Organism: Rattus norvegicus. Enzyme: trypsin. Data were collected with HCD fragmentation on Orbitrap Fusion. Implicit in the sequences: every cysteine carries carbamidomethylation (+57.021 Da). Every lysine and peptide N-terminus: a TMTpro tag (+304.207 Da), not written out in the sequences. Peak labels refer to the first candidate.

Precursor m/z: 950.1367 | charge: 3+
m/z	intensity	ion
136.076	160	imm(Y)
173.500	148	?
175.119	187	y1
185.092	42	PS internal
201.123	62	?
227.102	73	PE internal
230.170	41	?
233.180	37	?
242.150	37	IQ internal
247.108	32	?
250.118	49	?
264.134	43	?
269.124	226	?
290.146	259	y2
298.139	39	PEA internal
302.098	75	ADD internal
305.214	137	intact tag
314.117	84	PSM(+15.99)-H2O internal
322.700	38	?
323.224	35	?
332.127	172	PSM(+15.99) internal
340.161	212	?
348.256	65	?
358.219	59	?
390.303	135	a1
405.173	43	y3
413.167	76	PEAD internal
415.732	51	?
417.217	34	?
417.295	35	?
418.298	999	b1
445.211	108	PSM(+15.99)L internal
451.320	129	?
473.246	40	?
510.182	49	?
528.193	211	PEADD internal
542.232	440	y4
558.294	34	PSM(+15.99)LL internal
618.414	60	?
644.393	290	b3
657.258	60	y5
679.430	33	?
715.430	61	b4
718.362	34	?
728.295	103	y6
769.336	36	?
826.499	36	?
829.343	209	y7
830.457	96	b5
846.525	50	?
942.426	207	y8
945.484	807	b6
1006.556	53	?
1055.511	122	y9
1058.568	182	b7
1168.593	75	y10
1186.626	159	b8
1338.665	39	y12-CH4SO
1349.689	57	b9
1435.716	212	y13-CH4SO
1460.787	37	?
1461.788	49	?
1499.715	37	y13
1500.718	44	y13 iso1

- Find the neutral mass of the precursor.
  With 1.00728 as the proton mass, (m/z − 1.00728) × 3 = 2847.388 Da.

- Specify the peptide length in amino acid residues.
  Peptide length = 22 residues.

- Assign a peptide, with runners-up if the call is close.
  - LPEADDIQYPSM(+15.99)LLLTADHDDR [99%]

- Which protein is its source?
  Prolyl endopeptidase (Prep, O70196), residues 622 to 643.